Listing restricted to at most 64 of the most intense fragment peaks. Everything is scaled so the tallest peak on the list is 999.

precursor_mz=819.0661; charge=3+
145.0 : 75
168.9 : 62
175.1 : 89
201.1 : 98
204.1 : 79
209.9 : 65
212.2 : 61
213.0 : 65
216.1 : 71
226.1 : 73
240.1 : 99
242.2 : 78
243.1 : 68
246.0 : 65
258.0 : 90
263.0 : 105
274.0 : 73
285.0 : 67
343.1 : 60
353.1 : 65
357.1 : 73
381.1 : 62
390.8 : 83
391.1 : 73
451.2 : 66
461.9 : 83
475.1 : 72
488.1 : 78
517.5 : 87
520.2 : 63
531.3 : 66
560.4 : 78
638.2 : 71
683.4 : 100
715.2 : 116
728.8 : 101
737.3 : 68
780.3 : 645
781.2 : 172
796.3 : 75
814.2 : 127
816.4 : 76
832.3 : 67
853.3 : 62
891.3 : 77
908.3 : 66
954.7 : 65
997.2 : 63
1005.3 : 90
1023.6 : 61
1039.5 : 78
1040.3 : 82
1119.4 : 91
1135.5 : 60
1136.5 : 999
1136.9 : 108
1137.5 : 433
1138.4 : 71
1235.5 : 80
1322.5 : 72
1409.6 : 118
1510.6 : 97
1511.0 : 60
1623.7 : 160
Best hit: FDTGSGPAVLTSSVPMQPGQWHR
Posterior probability: 0.99
Theoretical neutral mass: 2454.1750 Da
Backbone bonds with an ion: 12 of 22
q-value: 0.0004
Neutral mass: 2454.176 Da
Residues whose order the peaks leave open: F1-D2, T3-V9, G19-H22
Peak identities: 175.1 -> y1 | 263.0 -> b2 | 390.8 -> y6^2 | 520.2 -> y8^2 | 683.4 -> y5 | 715.2 -> b8-H2O | 780.3 -> y6 | 781.2 -> y6 isotope | 832.3 -> b9 | 891.3 -> y7-NH3 | 908.3 -> y7 | 1039.5 -> y8 | 1119.4 -> y9-NH3 | 1136.5 -> y9 | 1235.5 -> y10 | 1322.5 -> y11 | 1409.6 -> y12 | 1510.6 -> y13 | 1623.7 -> y14

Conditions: enzyme=trypsin. The data were collected using HCD fragmentation. Fragment masses are of low resolution, good to about 0.5 m/z.